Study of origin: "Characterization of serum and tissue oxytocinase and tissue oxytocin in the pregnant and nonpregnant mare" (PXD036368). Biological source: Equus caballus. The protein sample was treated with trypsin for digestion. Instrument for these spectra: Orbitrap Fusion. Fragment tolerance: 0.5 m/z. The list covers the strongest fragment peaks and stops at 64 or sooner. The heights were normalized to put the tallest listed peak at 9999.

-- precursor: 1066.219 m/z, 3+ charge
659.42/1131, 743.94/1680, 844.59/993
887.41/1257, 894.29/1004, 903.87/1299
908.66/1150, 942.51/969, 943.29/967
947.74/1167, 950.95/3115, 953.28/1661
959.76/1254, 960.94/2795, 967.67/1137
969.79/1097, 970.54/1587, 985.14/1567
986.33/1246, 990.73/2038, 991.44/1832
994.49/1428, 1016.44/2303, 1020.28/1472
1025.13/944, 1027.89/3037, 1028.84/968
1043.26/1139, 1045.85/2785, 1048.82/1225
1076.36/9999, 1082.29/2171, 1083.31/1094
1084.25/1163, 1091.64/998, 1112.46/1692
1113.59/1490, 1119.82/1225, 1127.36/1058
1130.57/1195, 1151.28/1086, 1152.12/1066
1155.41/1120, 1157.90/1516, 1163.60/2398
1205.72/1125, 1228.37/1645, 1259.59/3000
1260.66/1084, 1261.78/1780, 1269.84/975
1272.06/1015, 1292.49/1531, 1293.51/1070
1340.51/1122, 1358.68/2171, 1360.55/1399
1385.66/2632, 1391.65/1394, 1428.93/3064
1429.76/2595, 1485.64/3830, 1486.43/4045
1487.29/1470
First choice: VQLSGEEKAAVLALWDKVNEEEVGGEALGR [99%]
Cleavages seen: 14 of 29
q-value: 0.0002
Observed mass: 3195.635 Da
Residues the ladder does not order: V1-Q2, S4-E6, E7-K8, A10-V11, L12-A13, W15-D16, N19-E20, E22-V23, G24-R30
Peak annotations: y14+ at 1486.43, y28++ at 1485.64, y17++ at 950.95, y27++ at 1428.93, y12+ at 1259.59, y22++ at 1163.60, y10+ at 1016.44, y13+ at 1358.68, b11+ at 1112.46, y14++ at 743.94, y24++ at 1292.49, b11+ iso1 at 1113.59, y14+ iso1 at 1487.29, b14-H2O+ or b26++ at 1391.65, y9+ at 887.41, y19++ at 1043.26, y7+ at 659.42, b18++ at 969.79, y12+ iso1 at 1260.66, y16++ at 894.29, b23++ at 1269.84, b9+ at 942.51